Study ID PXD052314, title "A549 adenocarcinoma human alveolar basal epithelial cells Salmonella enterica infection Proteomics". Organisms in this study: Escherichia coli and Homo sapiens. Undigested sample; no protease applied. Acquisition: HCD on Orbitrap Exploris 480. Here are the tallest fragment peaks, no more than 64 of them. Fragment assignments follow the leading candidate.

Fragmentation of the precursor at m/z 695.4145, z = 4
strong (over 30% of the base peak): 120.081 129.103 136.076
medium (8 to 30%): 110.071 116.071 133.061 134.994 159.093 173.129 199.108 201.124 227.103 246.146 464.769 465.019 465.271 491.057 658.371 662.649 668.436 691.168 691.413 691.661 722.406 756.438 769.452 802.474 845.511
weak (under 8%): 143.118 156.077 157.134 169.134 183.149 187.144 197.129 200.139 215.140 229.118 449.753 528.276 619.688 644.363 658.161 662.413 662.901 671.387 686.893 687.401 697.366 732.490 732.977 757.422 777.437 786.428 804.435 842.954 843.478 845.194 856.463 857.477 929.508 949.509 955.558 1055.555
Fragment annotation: 120.08 (F immonium) | 133.06 (y1) | 215.14 (a2) | 229.12 (y2-NH3) | 246.15 (y2) | 528.28 (b9++) | 668.44 (y12++) | 691.17 (precursor-NH3++++) | 691.41 (precursor-NH3++++ 13C) | 691.66 (precursor-NH3++++ 13C2) | 722.41 (b12++) | 756.44 (b6) | 769.45 (b20+++) | 777.44 (b13-H2O++) | 786.43 (b13++) | 802.47 (b21+++) | 1055.56 (b9)
Candidate peptides: {"(+42.01)-SLRKQTPSDFLKQIIGRPVVVKLN": "strong"}
Modified residues: acetylation on the N-terminus | Chemical formula: C126H216N36O34 | Calculated mass: 2777.6280 Da | Precursor error: +0.3 ppm | Matched intensity: 31% | Backbone bonds with an ion: 8 of 23 | Protein match: U6 snRNA-associated Sm-like protein LSm6 (LSM6, P62312) | Residues: 2-25 | Taxon: Homo sapiens